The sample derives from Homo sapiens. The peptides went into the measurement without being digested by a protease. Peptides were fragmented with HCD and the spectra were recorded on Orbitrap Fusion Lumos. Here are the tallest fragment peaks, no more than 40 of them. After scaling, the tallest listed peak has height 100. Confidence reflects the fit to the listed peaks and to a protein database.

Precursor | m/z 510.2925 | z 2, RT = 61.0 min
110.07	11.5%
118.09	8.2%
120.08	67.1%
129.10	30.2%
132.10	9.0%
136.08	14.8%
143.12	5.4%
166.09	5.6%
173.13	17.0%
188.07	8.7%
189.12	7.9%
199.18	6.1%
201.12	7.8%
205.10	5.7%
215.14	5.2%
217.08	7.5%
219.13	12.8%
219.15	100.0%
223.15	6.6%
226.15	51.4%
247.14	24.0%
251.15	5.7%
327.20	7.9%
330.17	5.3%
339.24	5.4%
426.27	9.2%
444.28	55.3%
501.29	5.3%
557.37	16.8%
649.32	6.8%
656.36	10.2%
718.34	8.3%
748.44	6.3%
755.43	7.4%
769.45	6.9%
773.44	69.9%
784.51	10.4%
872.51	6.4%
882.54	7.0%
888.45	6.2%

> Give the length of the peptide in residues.
9 amino acid residues.

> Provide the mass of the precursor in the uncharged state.
1018.570 Da; that is (m/z − 1.00728) times 2.

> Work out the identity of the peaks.
118.09 = y1, 120.08 = imm F, 201.12 = y2-H2O, 217.08 = internal SE, 219.13 = y2, 219.15 = a2, 226.15 = internal PK, 247.14 = b2, 327.20 = internal PKT, 330.17 = internal SEL, 339.24 = internal LPK, 426.27 = y4-H2O, 444.28 = y4, 501.29 = prec-H2O²⁺, 557.37 = y5, 755.43 = y7-H2O, 773.44 = y7, 872.51 = y8

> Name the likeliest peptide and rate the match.
FVSELPKTV
Confidence in the match: 99%

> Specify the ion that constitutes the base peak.
What appears at m/z 219.15 is a2, namely the first 2 residues (FV), charge 1+, minus CO.

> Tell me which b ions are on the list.
b2.

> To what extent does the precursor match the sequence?
With a calculated m/z of 510.2922, the error comes to +0.5 ppm.

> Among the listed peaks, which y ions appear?
y1, y2, y4, y5, y7 and y8.